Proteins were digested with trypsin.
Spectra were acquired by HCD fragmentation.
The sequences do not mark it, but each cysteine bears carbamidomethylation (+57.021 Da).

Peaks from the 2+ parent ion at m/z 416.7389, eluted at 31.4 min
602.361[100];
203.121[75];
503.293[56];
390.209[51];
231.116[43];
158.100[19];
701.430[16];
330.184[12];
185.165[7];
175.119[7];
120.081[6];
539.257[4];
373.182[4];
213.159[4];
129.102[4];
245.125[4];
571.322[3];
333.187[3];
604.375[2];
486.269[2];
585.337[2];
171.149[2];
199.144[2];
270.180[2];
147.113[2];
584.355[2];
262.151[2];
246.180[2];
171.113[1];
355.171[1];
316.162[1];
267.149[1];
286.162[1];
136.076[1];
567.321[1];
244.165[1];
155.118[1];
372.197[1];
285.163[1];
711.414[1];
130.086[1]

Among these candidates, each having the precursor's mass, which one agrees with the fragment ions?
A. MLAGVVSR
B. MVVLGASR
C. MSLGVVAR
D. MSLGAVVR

The answer is B. Ion matches (b and y): 4 for A, 10 for B, 2 for C and 2 for D.

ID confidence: 0.99
Annotated peaks: 171.113 is internal LG; 171.149 is internal VV-CO; 175.119 is y_1; 185.165 is internal VL-CO; 199.144 is internal VV; 203.121 is a_2; 213.159 is internal VL; 231.116 is b_2; 245.125 is y_2-NH3; 262.151 is y_2; 270.180 is internal VLG; 316.162 is y_3-NH3; 330.184 is b_3; 333.187 is y_3; 372.197 is y_4-H2O; 373.182 is y_4-NH3; 390.209 is y_4; 486.269 is y_5-NH3; 503.293 is y_5; 571.322 is b_6; 584.355 is y_6-H2O; 585.337 is y_6-NH3; 602.361 is y_6; 701.430 is y_7